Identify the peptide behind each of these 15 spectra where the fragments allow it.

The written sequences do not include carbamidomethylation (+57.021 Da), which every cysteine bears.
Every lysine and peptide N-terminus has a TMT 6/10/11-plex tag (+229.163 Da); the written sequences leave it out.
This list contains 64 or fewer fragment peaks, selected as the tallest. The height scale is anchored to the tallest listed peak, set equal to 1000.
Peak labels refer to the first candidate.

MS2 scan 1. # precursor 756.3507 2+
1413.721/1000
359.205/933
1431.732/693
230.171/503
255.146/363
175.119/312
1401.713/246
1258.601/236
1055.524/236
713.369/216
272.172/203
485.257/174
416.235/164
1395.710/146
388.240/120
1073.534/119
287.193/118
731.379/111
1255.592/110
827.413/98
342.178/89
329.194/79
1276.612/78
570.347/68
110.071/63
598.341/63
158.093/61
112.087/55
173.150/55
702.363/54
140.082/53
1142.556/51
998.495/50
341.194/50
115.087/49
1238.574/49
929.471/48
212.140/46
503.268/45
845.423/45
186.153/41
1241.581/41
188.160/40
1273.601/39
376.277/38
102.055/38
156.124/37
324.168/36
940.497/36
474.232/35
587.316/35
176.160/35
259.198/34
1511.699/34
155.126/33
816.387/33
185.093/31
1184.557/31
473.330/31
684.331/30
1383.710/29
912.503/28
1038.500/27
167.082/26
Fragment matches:
- y1, 175.119
- y2, 272.172
- y3, 359.205
- y4, 474.232
- y5, 587.316
- y7, 816.387
- y8, 929.471
- b1, 287.193
- b2, 416.235
- y1-NH3, 158.093
- y2-NH3, 255.146
- y3-H2O, 341.194
- y3-NH3, 342.178
- y6-NH3, 684.331
- y9-H3PO4, 998.495
- b3-H3PO4, 485.257
- b4-H3PO4, 598.341
- b5-H3PO4, 713.369
- b6-H3PO4, 827.413
- b7-H3PO4, 940.497
- b8-H3PO4, 1055.524
- b9-H3PO4, 1142.556
- a1, 259.198
- a2, 388.240
- precursor, 1511.699
- int(SP-H2O), 167.082
- int(SP), 185.093
- imm(E), 102.055
- imm(R-NH3), 112.087
- cleaved tag, 230.171
Call: GES(+79.97)LDNLDSPR - 0.99
Modifications: phosphorylation on S3 | Share of listed intensity explained: 53% | Cleavages seen: 9 of 10 | Protein match: LIM domain only protein 7 (LMO7, Q8WWI1) | Species: Homo sapiens | Order not shown by the fragments: D5-N6

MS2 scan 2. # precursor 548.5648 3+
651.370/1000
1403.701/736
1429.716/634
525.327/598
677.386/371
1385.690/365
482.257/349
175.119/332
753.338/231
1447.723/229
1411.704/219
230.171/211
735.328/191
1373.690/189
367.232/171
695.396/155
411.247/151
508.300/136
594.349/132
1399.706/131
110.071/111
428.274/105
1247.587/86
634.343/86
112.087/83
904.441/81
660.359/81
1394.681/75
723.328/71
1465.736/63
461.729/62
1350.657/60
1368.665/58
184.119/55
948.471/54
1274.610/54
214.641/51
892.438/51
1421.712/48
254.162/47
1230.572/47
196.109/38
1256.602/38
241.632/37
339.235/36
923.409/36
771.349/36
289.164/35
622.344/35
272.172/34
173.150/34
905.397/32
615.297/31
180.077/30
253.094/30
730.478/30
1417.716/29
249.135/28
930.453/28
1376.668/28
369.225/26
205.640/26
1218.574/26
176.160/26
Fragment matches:
- y1, 175.119
- y3, 428.274
- y3++, 214.641
- y4, 525.327
- b1, 367.232
- b1++, 184.119
- b2, 482.257
- b2++, 241.632
- y3-NH3, 411.247
- y4-NH3, 508.300
- y5-H3PO4, 594.349
- y6-H3PO4, 695.396
- b5-H3PO4, 753.338
- a1, 339.235
- imm(H), 110.071
- imm(R-NH3), 112.087
- cleaved tag, 230.171
Call: HDS(+79.97)SDTS(+79.97)PPRR - 0.45; HDSS(+79.97)DTS(+79.97)PPRR - 0.40; HDSSDT(+79.97)S(+79.97)PPRR - 0.10
The doubt is over which residue is modified.
Protein match: BUD13 homolog (BUD13, Q9BRD0) | Species: Homo sapiens

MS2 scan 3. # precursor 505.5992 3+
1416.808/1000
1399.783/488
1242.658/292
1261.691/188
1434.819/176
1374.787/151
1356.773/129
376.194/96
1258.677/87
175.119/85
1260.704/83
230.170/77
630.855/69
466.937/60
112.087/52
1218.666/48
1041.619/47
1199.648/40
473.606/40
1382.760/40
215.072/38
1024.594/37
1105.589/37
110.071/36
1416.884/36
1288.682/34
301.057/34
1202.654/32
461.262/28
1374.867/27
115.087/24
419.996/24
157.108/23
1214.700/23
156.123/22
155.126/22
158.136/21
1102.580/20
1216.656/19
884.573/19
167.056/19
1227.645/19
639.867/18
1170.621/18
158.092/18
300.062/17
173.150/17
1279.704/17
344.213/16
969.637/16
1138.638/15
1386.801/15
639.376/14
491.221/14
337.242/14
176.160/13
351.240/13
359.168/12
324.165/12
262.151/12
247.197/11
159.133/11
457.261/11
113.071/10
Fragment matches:
- y1, 175.119
- y2, 262.151
- y3, 376.194
- y4, 491.221
- y5++, 324.165
- b1, 344.213
- b2++, 351.240
- y1-H2O, 157.108
- y1-NH3, 158.092
- y3-NH3, 359.168
- b5-H3PO4, 1041.619
- imm(R-NH3), 112.087
- cleaved tag, 230.170
Call: NKS(+79.97)RDNSR - 0.90
Modifications: phosphorylation on S3 | Share of listed intensity explained: 11% | Cleavages seen: 7 of 7 | Protein match: Serine/threonine-protein kinase 32C (STK32C, Q86UX6) | Species: Homo sapiens | Order not shown by the fragments: none

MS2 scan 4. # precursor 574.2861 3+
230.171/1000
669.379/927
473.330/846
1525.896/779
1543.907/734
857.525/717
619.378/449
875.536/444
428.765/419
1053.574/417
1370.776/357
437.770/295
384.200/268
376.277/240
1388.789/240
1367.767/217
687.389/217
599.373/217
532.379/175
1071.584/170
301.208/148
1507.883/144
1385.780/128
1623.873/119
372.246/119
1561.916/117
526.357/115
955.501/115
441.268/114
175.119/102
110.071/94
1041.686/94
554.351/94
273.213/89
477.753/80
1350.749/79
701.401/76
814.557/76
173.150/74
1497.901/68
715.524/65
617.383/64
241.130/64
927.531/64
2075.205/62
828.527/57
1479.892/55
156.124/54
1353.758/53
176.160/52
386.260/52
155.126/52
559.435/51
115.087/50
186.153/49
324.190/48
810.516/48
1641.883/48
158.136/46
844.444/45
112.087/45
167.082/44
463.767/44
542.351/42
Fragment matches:
- y1, 376.277
- y2, 473.330
- y6++, 477.753
- b1, 301.208
- b2, 372.246
- y3-H3PO4, 542.351
- y4-H3PO4, 599.373
- y6-H3PO4++, 428.765
- b3-H3PO4, 441.268
- b4-H3PO4, 554.351
- b5-H3PO4, 669.379
- b7-H3PO4++, 463.767
- a1, 273.213
- imm(R-NH3), 112.087
- cleaved tag, 230.171
Call: AAS(+79.97)LDTRGS(+79.97)PK - 0.95; AAS(+79.97)LDT(+79.97)RGSPK - 0.05
The doubt is over which residue is modified.
Modifications: phosphorylation on S3 and phosphorylation on S9 | Share of listed intensity explained: 36% | Cleavages seen: 5 of 10 | Protein match: Voltage-dependent calcium channel beta subunit-associated regulatory protein (CBARP, Q8N350) | Species: Homo sapiens | Order not shown by the fragments: S3-D5, T6-S9

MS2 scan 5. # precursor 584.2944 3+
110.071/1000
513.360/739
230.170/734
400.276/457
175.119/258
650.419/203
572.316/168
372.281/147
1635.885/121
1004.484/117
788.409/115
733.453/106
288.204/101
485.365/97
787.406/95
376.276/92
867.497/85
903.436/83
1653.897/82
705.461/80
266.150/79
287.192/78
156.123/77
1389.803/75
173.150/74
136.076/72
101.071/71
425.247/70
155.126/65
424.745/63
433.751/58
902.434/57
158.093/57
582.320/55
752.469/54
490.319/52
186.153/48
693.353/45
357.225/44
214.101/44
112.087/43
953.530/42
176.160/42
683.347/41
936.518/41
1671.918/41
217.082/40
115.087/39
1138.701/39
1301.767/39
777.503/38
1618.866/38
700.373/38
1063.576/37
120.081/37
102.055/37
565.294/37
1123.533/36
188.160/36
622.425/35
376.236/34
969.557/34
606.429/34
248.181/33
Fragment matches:
- y1, 175.119
- y2, 288.204
- b1, 287.192
- b2, 400.276
- b3, 513.360
- b4, 650.419
- b5++, 376.236
- b6++, 433.751
- b7, 953.530
- y1-NH3, 158.093
- y3-H3PO4, 357.225
- y5-H3PO4, 572.316
- y6-H3PO4, 700.373
- y7-H3PO4, 787.406
- y8-H3PO4, 902.434
- b5-H2O, 733.453
- b6-H2O++, 424.745
- b8-H2O, 1063.576
- b11-H3PO4++, 683.347
- a2, 372.281
- a3, 485.365
- a4, 622.425
- int(TD), 217.082
- imm(Q), 101.071
- imm(H), 110.071
- imm(R-NH3), 112.087
- cleaved tag, 230.170
Call: GILHTDSQSQS(+79.97)LR - 0.95; GILHTDSQS(+79.97)QSLR - 0.05
The doubt is over which residue is modified.
Modifications: phosphorylation on S11 | Share of listed intensity explained: 69% | Cleavages seen: 9 of 12 | Protein match: Tyrosine-protein phosphatase non-receptor type 14 (PTPN14, Q15678) | Species: Homo sapiens | Order not shown by the fragments: Q8-S11

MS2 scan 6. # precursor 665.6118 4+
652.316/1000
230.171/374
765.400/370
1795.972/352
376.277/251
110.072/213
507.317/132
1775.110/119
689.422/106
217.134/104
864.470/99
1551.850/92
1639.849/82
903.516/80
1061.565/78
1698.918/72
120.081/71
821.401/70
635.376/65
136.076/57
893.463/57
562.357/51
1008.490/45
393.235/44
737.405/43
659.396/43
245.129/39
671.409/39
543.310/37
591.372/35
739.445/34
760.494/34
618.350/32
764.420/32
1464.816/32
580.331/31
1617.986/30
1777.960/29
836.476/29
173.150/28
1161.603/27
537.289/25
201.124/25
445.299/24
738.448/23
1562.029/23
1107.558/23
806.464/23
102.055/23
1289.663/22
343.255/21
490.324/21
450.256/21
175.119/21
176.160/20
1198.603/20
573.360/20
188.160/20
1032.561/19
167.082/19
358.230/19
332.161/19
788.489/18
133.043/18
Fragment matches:
- y1, 376.277
- y2, 507.317
- y3, 635.376
- y4, 764.420
- y5, 893.463
- y6, 1008.490
- y7, 1107.558
- y8, 1464.816
- y9, 1551.850
- y10, 1698.918
- y11, 1795.972
- y15+++, 737.405
- b1, 393.235
- b2, 450.256
- b3, 537.289
- b4, 652.316
- b5, 765.400
- b6, 864.470
- y3-NH3, 618.350
- y11-H2O, 1777.960
- a6, 836.476
- int(PF-CO), 217.134
- int(PF), 245.129
- int(PFS), 332.161
- int(SK), 445.299
- int(SKVD), 659.396
- int(PFSK), 689.422
- int(PFSKV), 788.489
- int(PFSKVD), 903.516
- imm(E), 102.055
- imm(F), 120.081
- imm(Y), 136.076
- cleaved tag, 230.171
Call: YGSDIVPFSKVDEEQMK - 0.99
Modifications: only the fixed ones | Share of listed intensity explained: 75% | Cleavages seen: 16 of 16 | Protein match: X-ray repair cross-complementing protein 5 (XRCC5, P13010) | Species: Homo sapiens | Order not shown by the fragments: none

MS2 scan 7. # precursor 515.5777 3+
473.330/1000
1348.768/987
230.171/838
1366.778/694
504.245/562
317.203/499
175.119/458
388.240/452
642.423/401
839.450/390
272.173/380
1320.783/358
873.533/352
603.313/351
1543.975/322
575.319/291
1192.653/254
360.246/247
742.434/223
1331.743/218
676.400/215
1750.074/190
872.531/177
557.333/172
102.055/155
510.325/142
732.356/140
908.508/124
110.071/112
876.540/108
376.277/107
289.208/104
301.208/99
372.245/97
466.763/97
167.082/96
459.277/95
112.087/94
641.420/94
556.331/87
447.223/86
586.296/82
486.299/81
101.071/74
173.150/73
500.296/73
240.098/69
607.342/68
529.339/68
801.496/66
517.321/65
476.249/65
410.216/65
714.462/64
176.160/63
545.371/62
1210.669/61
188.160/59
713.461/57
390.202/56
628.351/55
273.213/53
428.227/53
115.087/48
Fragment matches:
- y1, 175.119
- y4, 517.321
- y6, 742.434
- b1, 301.208
- b2, 372.245
- y4-NH3, 500.296
- y5-NH3, 628.351
- y8-H3PO4, 908.508
- a1, 273.213
- imm(Q), 101.071
- imm(R-NH3), 112.087
- cleaved tag, 230.171
Call: AAS(+79.97)PS(+79.97)PQSVRR - 0.90
Modifications: phosphorylation on S3 and phosphorylation on S5 | Share of listed intensity explained: 17% | Cleavages seen: 5 of 10 | Protein match: Serine/arginine repetitive matrix protein 1 (SRRM1, Q8IYB3) | Species: Homo sapiens | Order not shown by the fragments: S3-S5, P6-Q7, S8-R10

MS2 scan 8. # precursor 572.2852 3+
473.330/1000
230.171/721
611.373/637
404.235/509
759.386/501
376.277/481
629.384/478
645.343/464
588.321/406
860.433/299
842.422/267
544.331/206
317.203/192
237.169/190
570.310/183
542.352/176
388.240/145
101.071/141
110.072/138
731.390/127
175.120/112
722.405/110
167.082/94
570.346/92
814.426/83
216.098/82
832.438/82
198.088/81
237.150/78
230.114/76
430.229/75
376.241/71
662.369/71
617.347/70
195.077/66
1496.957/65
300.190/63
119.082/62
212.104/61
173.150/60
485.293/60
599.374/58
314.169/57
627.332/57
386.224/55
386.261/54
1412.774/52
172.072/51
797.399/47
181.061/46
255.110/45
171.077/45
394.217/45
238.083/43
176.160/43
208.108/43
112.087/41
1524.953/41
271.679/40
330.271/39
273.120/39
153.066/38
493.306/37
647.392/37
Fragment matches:
- y1, 376.277
- y2, 473.330
- y2++, 237.169
- b1, 317.203
- b2, 404.235
- b4, 588.321
- b5, 645.343
- b6, 759.386
- b7, 860.433
- y3-H3PO4, 542.352
- y3-H3PO4++, 271.679
- y4-H3PO4, 629.384
- b2-H2O, 386.224
- b4-H2O, 570.310
- b5-H2O, 627.332
- b7-H2O, 842.422
- a2, 376.241
- a5, 617.347
- a6, 731.390
- a7, 832.438
- int(GN), 172.072
- int(NT-H2O), 198.088
- int(TQ-H2O), 212.104
- int(NT), 216.098
- int(TQ), 230.114
- int(GNT-H2O), 255.110
- int(GNT), 273.120
- imm(Q), 101.071
- cleaved tag, 230.171
Call: SSPSGNTQSS(+79.97)PK - 0.98
Modifications: phosphorylation on S10 | Share of listed intensity explained: 70% | Cleavages seen: 8 of 11 | Protein match: B-cell CLL/lymphoma 9 protein (BCL9, O00512) | Species: Homo sapiens | Order not shown by the fragments: P3-S4, Q8-S10

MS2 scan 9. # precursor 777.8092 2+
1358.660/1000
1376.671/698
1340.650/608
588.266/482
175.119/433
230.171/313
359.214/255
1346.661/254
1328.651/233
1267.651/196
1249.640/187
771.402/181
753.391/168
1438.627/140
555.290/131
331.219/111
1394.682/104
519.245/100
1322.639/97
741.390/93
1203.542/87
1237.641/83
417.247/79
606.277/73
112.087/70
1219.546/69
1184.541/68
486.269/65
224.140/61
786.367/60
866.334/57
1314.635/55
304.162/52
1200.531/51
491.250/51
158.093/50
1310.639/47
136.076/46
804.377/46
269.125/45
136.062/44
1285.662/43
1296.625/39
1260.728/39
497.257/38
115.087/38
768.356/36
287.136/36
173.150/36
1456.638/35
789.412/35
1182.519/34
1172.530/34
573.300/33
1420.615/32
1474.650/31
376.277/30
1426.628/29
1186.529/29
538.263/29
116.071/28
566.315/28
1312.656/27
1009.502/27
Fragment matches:
- y1, 175.119
- y2, 304.162
- y3, 417.247
- b1, 359.214
- b2, 519.245
- y1-NH3, 158.093
- y2-NH3, 287.136
- y4-H3PO4, 486.269
- y5-H3PO4, 573.300
- y7-H3PO4, 771.402
- b3-H3PO4, 588.266
- b5-H3PO4, 786.367
- b5-H2O, 866.334
- a1, 331.219
- a2, 491.250
- imm(R-NH3), 112.087
- cleaved tag, 230.171
Call: ECS(+79.97)PTSS(+79.97)LER - 0.90; ECS(+79.97)PTS(+79.97)SLER - 0.05
The doubt is over which residue is modified.
Modifications: phosphorylation on S3 and phosphorylation on S7 | Share of listed intensity explained: 31% | Cleavages seen: 5 of 9 | Protein match: PHD and RING finger domain-containing protein 1 (PHRF1, Q9P1Y6) | Species: Homo sapiens | Order not shown by the fragments: S3-S7

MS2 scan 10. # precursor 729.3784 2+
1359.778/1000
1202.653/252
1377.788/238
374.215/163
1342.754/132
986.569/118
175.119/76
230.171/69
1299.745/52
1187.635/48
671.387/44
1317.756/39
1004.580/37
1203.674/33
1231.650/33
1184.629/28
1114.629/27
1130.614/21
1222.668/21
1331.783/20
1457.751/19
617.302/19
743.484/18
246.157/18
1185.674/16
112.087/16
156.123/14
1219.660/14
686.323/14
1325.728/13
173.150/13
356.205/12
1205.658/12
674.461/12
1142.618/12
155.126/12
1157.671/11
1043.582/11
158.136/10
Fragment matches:
- y1, 175.119
- y2, 246.157
- y3, 374.215
- y5, 617.302
- b2, 674.461
- y3-H2O, 356.205
- y6-H3PO4, 686.323
- y7-H3PO4, 1043.582
- b3-H3PO4, 743.484
- b5-H3PO4, 986.569
- b6-H3PO4, 1114.629
- b7-H3PO4, 1185.674
- precursor, 1457.751
- imm(R-NH3), 112.087
- cleaved tag, 230.171
Call: SKS(+79.97)QDQAR - 0.99
Modifications: phosphorylation on S3 | Share of listed intensity explained: 22% | Cleavages seen: 5 of 7 | Protein match: Serine/threonine-protein kinase PRP4 homolog (PRP4K, Q13523) | Species: Homo sapiens | Order not shown by the fragments: S1-K2, Q4-D5

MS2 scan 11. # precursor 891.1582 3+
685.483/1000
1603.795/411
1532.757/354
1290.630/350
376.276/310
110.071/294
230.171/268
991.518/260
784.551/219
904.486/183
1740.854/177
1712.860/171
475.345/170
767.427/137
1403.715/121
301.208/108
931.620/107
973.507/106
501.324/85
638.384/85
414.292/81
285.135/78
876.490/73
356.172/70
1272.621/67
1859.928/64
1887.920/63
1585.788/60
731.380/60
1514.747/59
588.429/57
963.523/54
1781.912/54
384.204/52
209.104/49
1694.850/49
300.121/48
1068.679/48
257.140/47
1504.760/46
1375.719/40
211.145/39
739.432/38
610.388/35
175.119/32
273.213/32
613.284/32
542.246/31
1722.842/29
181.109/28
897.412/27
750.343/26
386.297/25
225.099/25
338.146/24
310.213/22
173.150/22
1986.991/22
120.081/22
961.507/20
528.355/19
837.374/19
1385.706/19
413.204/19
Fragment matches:
- y1, 376.276
- y2, 475.345
- y3, 588.429
- y4, 685.483
- y5, 784.551
- y6, 931.620
- y7, 1068.679
- b1, 301.208
- b2, 414.292
- b3, 501.324
- b4, 638.384
- b5, 767.427
- b6, 904.486
- b7, 991.518
- b10, 1290.630
- b11, 1403.715
- b12, 1532.757
- b13, 1603.795
- b14, 1740.854
- b15, 1887.920
- b16, 1986.991
- b7-H2O, 973.507
- b10-H2O, 1272.621
- b11-H2O, 1385.706
- b12-H2O, 1514.747
- b13-H2O, 1585.788
- b14-H2O, 1722.842
- a1, 273.213
- a2, 386.297
- a4, 610.388
- a5, 739.432
- a6, 876.490
- a7, 963.523
- a11, 1375.719
- a12, 1504.760
- a14, 1712.860
- a15, 1859.928
- int(AH-CO), 181.109
- int(AH), 209.104
- int(PL), 211.145
- int(SH), 225.099
- int(HF-CO), 257.140
- int(HF), 285.135
- int(PSD), 300.121
- int(VPL), 310.213
- int(EAH), 338.146
- int(AHF), 356.172
- int(HFV), 384.204
- int(PSDL), 413.204
- int(PSDLE), 542.246
- int(PSDLEA), 613.284
- imm(H), 110.071
- imm(F), 120.081
- cleaved tag, 230.171
Call: AISHEHSPSDLEAHFVPLVK - 0.99
Modifications: only the fixed ones | Share of listed intensity explained: 95% | Cleavages seen: 17 of 19 | Protein match: Serine/threonine-protein phosphatase 2A 65 kDa regulatory subunit A alpha isoform (PPP2R1A, P30153) | Species: Homo sapiens | Order not shown by the fragments: P8-D10

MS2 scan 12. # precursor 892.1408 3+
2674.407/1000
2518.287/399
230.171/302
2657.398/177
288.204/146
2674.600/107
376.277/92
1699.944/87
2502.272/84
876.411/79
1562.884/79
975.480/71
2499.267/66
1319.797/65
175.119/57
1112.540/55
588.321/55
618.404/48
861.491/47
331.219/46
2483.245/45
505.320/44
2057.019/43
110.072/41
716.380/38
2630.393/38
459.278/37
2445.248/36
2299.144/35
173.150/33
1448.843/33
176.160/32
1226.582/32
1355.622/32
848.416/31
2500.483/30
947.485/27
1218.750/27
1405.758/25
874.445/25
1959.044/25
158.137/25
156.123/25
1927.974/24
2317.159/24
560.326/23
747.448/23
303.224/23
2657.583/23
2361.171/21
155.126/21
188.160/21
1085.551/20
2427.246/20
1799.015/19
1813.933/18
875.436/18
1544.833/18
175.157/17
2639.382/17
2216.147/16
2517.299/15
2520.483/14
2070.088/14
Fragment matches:
- y1, 376.277
- y2, 505.320
- y3, 618.404
- y4, 747.448
- y5, 861.491
- y6, 1218.750
- y7, 1319.797
- y8, 1448.843
- y9, 1562.884
- y10, 1699.944
- y11, 1799.015
- y12, 1959.044
- y14, 2216.147
- b1, 331.219
- b2, 459.278
- b3, 588.321
- b4, 716.380
- b5, 876.411
- b6, 975.480
- b7, 1112.540
- b8, 1226.582
- b9, 1355.622
- b11, 1813.933
- b12, 1927.974
- b13, 2057.019
- b14++, 1085.551
- b15, 2299.144
- y13-NH3, 2070.088
- a1, 303.224
- a3, 560.326
- a5, 848.416
- a6, 947.485
- precursor, 2674.407
- imm(H), 110.072
- cleaved tag, 230.171
Call: TQEQCVHNETKNELEK - 0.99
Modifications: only the fixed ones | Share of listed intensity explained: 63% | Cleavages seen: 15 of 15 | Protein match: Dynamin-like GTPase OPA1, mitochondrial (OPA1, O60313) | Species: Homo sapiens | Order not shown by the fragments: none

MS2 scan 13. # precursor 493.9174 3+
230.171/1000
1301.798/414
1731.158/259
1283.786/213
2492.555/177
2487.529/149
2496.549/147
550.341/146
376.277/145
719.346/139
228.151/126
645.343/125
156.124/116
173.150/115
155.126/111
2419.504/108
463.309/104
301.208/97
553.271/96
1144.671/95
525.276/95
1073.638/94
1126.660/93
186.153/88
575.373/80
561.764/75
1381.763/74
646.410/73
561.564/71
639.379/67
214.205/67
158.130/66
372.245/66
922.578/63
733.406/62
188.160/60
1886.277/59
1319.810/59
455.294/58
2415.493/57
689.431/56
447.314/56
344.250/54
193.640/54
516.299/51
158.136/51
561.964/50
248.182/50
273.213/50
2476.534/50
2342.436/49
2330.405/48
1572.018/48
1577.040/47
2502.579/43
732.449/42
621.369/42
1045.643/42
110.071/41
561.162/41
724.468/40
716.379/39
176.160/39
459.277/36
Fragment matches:
- y1, 376.277
- y2, 463.309
- y3, 550.341
- b1++, 193.640
- b2, 553.271
- y5-H3PO4, 732.449
- b2-H3PO4, 455.294
- b2-H3PO4++, 228.151
- b4-H3PO4, 719.346
- a2, 525.276
- cleaved tag, 230.171
Call: RS(+79.97)PS(+79.97)LSSK - 0.90; RS(+79.97)PSLS(+79.97)SK - 0.05
The doubt is over which residue is modified.
Modifications: phosphorylation on S2 and phosphorylation on S4 | Share of listed intensity explained: 31% | Cleavages seen: 5 of 7 | Protein match: Serine/arginine repetitive matrix protein 1 (SRRM1, Q8IYB3) | Species: Homo sapiens | Order not shown by the fragments: P3-L5

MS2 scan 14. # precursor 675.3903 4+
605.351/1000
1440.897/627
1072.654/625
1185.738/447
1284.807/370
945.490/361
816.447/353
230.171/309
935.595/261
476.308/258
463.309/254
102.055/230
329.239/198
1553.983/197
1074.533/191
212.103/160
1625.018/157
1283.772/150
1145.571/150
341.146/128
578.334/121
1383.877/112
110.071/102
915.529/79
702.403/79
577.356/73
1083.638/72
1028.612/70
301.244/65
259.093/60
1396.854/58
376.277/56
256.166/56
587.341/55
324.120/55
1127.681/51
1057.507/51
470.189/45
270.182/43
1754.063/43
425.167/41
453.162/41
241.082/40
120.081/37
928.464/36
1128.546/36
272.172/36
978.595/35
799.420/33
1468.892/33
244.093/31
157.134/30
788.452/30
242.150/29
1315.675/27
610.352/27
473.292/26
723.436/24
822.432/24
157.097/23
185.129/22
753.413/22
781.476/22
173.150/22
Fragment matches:
- y1, 376.277
- y2, 463.309
- y3, 578.334
- y4, 935.595
- y5, 1072.654
- y6, 1185.738
- y7, 1284.807
- y8, 1383.877
- y9, 1440.897
- y10, 1553.983
- y11, 1625.018
- y12, 1754.063
- b1, 329.239
- b2, 476.308
- b3, 605.351
- b4, 702.403
- b5, 816.447
- b6, 945.490
- b7, 1074.533
- b8, 1145.571
- b10, 1315.675
- b3-H2O, 587.341
- b5-NH3, 799.420
- b6-NH3, 928.464
- b7-NH3, 1057.507
- b8-NH3, 1128.546
- a1, 301.244
- a3, 577.356
- a5, 788.452
- int(GV), 157.097
- int(AL-CO), 157.134
- int(AL), 185.129
- int(PN), 212.103
- int(EE-H2O), 241.082
- int(ALG), 242.150
- int(NE), 244.093
- int(GVV), 256.166
- int(EE), 259.093
- int(LGV), 270.182
- int(EPN), 341.146
- int(EPNE), 470.189
- int(KD), 473.292
- int(HKD), 610.352
- int(LHKD), 723.436
- imm(E), 102.055
- imm(H), 110.071
- imm(F), 120.081
- cleaved tag, 230.171
Call: VFEPNEEALGVVLHKDSK - 0.99
Modifications: only the fixed ones | Share of listed intensity explained: 90% | Cleavages seen: 17 of 17 | Protein match: Mitochondrial import inner membrane translocase subunit TIM44 (TIMM44, O43615) | Species: Homo sapiens | Order not shown by the fragments: none

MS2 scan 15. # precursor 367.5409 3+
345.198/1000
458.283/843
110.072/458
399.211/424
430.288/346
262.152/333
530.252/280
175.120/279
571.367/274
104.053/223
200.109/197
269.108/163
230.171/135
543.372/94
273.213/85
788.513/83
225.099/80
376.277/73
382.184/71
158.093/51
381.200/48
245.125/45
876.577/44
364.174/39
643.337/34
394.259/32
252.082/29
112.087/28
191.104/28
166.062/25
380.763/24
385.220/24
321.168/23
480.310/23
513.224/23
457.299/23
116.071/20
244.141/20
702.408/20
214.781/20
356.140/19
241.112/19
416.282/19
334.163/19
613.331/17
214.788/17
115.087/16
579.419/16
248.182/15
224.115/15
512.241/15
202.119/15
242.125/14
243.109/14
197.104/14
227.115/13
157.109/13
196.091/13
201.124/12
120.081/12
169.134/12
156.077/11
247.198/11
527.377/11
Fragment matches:
- y1, 175.120
- y2, 262.152
- y3, 399.211
- y3++, 200.109
- y4, 530.252
- y5, 643.337
- b1, 345.198
- b2, 458.283
- b3, 571.367
- b4, 702.408
- y1-H2O, 157.109
- y1-NH3, 158.093
- y2-H2O, 244.141
- y2-NH3, 245.125
- y3-H2O, 381.200
- y3-NH3, 382.184
- y3-H2O++, 191.104
- y4-H2O, 512.241
- y4-NH3, 513.224
- a2, 430.288
- a3, 543.372
- int(HS-CO), 197.104
- int(HS), 225.099
- int(MH-CO), 241.112
- int(MH), 269.108
- int(MHS), 356.140
- imm(M), 104.053
- imm(H), 110.072
- imm(R-NH3), 112.087
- cleaved tag, 230.171
Call: DLLMHSR - 0.99
Modifications: only the fixed ones | Share of listed intensity explained: 87% | Cleavages seen: 6 of 6 | Protein match: Vacuolar protein sorting-associated protein 11 homolog (VPS11, Q9H270) | Species: Homo sapiens | Order not shown by the fragments: none

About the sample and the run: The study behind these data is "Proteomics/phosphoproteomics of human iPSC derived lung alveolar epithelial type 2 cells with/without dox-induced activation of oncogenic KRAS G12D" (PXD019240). Sample from Homo sapiens. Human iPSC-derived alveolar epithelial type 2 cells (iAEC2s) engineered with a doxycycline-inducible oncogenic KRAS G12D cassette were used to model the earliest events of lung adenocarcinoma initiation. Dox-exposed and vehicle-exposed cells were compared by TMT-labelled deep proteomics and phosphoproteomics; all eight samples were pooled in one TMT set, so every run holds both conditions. The digestion used trypsin. Analysis was carried out on Q Exactive HF-X. Processing: isotope clusters collapsed and converted to charge 1; other peaks left as measured.